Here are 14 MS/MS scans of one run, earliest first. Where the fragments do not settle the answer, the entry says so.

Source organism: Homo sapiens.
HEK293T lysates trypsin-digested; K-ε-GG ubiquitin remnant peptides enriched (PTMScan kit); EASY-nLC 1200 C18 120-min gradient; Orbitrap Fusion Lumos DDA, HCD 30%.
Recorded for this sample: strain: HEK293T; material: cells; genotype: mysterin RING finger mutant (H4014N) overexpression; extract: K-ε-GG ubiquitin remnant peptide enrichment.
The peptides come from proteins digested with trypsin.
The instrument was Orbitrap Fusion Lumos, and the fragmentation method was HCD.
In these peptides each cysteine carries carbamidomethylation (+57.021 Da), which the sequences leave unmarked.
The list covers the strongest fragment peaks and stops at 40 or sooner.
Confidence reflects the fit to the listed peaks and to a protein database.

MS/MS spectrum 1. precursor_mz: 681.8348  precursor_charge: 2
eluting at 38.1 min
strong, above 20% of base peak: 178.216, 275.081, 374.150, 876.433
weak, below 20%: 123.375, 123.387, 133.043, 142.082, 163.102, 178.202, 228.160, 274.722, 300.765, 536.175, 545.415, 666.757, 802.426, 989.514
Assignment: CNVIGVK[GG]NCGK [0.75]; alternatively CNVIGVKNCGK[GG] [0.10]
Source protein: Mitochondrial Rho GTPase 1 (RHOT1, Q8IXI2)
Protein positions: 421-431
Measured neutral mass: 1361.655 Da
Peak identities (best match):
ion	m/z
a1	133.043
b2	275.081
b3	374.150
y7	876.433
y8	989.514

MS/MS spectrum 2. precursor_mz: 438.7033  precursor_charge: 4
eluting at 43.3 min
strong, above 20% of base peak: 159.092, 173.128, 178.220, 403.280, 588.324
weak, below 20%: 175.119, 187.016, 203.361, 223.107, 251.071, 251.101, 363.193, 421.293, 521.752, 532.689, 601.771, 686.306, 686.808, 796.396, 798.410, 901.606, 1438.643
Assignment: YSIWCSTEHGNK[GG]R [0.99]
Measured neutral mass: 1750.784 Da
Peak identities:
ion	m/z
immonium W	159.092
y1	175.119
a2	223.107
b2	251.101
y5 2+	363.193
y8 2+	521.752
y4	588.324
y9 2+	601.771
y10-NH3 2+	686.306
y10-NH3 2+ 13C	686.808

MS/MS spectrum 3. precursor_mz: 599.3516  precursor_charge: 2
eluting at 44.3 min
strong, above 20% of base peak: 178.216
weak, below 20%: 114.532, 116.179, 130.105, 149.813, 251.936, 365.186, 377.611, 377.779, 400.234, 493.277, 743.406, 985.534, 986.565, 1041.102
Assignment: VIK[GG]ETLPGAR [0.90]
Source protein: Methionine synthase (MTR, Q99707)
Protein positions: 563-572
Measured neutral mass: 1196.689 Da
Peak identities:
ion	m/z
y4	400.234
y8 2+	493.277
y7	743.406
y8	985.534

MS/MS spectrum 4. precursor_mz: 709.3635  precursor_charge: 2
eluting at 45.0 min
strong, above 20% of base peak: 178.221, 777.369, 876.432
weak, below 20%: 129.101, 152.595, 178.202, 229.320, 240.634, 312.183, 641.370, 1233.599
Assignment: LADK[GG]VNSSWQR [0.90]
Source protein: Pyridoxal phosphate homeostasis protein (PLPBP, O94903)
Protein positions: 122-132
Measured neutral mass: 1416.712 Da
Peak identities:
ion	m/z
b5-H2O 2+	312.183
b5	641.370
y6	777.369
y7	876.432
y9	1233.599

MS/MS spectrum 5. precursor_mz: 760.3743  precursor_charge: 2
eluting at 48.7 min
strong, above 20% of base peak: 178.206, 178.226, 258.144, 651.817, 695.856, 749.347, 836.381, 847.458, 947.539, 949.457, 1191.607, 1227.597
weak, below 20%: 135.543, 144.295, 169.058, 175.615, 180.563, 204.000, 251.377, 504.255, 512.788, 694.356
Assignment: EAQK[GG]ISDDLMQK [0.90]
Source protein: 26S proteasome non-ATPase regulatory subunit 3 (PSMD3, O43242)
Protein positions: 183-194
Measured neutral mass: 1518.734 Da
Peak identities:
ion	m/z
y2-NH3	258.144
y10-NH3 2+	651.817
y11 2+	695.856
y6	749.347
y7	836.381
y8	949.457
y9	1191.607

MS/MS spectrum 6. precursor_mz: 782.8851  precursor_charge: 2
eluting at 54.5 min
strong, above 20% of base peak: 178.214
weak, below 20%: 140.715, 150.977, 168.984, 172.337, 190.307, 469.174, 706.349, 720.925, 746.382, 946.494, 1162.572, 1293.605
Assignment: GTIMDTTVDVDK[GG]R [0.90]
Source protein: Dehydrogenase/reductase SDR family member 7B (DHRS7B, Q6IAN0)
Protein positions: 149-161
Measured neutral mass: 1563.756 Da
Peak identities:
ion	m/z
y5	746.382
y7	946.494
y9	1162.572
y10	1293.605

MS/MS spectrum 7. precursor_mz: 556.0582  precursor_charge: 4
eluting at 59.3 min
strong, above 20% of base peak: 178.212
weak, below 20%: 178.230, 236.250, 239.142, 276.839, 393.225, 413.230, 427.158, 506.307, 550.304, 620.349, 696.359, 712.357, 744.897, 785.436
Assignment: RHPASYLVHGGK[GG]ALNLAFR [0.90]
Source protein: Histone lysine demethylase PHF8 (PHF8, Q9UPP1)
Protein positions: 423-441
Measured neutral mass: 2220.204 Da
Peak identities:
ion	m/z
y3	393.225
y4	506.307
y5	620.349
b6	712.357
b13 2+	744.897

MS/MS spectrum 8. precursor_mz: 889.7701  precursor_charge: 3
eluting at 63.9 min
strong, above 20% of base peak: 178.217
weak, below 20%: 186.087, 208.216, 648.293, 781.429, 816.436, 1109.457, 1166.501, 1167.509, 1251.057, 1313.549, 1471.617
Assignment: GQVAKK[GG]EDLISAFGTDDQTEICK [0.30]; alternatively GQVAK[GG]KEDLISAFGTDDQTEICK [0.30]
Measured neutral mass: 2666.288 Da
Peak identities (best match):
ion	m/z
b2	186.087
y11-H2O 2+	648.293
y9	1109.457
y10	1166.501
y10 13C	1167.509
y11	1313.549
y13	1471.617

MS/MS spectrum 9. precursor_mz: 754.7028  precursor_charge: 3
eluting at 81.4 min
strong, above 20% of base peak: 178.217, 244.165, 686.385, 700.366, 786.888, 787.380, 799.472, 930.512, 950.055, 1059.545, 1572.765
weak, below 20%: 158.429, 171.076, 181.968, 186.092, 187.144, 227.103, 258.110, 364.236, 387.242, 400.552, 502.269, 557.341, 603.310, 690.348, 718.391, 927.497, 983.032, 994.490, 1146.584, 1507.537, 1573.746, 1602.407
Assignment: STSPFGIPEEASEMLEAK[GG]PK [0.90]
Source protein: G-protein coupled receptor-associated sorting protein 2 (GPRASP2, Q96D09)
Protein positions: 510-529
Measured neutral mass: 2261.087 Da
Peak identities:
ion	m/z
b2-H2O	171.076
int(PE)	227.103
y2	244.165
b3-H2O	258.110
y4	557.341
y5	686.385
b7	690.348
y13 2+	786.888
y6	799.472
y7	930.512
y8	1059.545
y9	1146.584
y13	1572.765

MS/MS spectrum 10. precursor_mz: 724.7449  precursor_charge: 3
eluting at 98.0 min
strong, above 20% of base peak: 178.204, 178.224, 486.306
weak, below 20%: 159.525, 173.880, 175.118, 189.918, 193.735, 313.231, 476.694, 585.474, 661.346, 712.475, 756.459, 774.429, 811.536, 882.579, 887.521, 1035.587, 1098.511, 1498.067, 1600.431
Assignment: VK[GG]SILTPEGVFILNLVCR [0.90]
Source protein: eEF1A lysine and N-terminal methyltransferase (METTL13, Q8N6R0)
Protein positions: 601-618
Measured neutral mass: 2171.213 Da
Peak identities:
ion	m/z
y1	175.118
y5	661.346
b6	756.459
y6	774.429
y7	887.521

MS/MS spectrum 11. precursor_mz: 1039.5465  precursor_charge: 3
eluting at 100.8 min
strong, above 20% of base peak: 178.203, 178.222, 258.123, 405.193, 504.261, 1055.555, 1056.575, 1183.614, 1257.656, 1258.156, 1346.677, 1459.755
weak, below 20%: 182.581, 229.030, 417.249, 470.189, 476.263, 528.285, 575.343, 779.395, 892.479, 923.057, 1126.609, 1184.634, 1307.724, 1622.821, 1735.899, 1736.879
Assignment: AWFVVPENEPLVLYIYGAPQDVK[GG]AQR [0.90]
Source protein: FYVE, RhoGEF and PH domain-containing protein 1 (FGD1, P98174)
Protein positions: 841-866
Measured neutral mass: 3115.618 Da
Peak identities:
ion	m/z
b2	258.123
b3	405.193
int(PENE)	470.189
a4	476.263
b4	504.261
y8 2+	528.285
y8	1055.555
y9	1126.609
y10	1183.614
y21 2+	1257.656
y21 2+ 13C	1258.156
y11	1346.677
y12	1459.755
y13	1622.821
y14	1735.899

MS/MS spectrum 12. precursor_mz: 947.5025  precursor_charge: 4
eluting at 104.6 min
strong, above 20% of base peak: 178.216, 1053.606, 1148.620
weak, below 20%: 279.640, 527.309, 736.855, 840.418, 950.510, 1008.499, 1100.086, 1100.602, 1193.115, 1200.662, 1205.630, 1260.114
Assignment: ILDPNTGEPAPVLSSPPPADVSTFLAFPSPEK[GG]LLR [0.60]
Measured neutral mass: 3785.981 Da
Peak identities:
ion	m/z
y8 2+	527.309
b8	840.418
b10	1008.499
y8	1053.606
y19 2+	1100.086
y20 2+	1148.620
y9	1200.662

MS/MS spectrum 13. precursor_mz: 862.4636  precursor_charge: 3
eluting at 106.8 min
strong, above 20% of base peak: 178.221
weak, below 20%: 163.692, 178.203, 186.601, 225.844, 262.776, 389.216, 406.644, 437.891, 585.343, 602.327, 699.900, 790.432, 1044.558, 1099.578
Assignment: FLQPVQK[GG]IDMNLTDLLGELQR [0.60]
Measured neutral mass: 2584.369 Da
Peak identities:
ion	m/z
b3	389.216
b5	585.343
y5	602.327
y9	1044.558

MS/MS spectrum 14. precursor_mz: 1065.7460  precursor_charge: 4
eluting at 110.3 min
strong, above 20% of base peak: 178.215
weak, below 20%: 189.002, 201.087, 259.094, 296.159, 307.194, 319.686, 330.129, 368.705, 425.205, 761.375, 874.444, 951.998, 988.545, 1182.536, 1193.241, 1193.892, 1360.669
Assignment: [Gln->pyro-Glu]-QLAEEEPMDTDQGNSMLSAIQSEVAK[GG]NQMLIEEEVQK [0.60]
Measured neutral mass: 4258.955 Da
Peak identities:
ion	m/z
b3	296.159
int(AEE)	330.129
b4	425.205
y6	761.375
y7	874.444
y31 3+	1193.241
y11	1360.669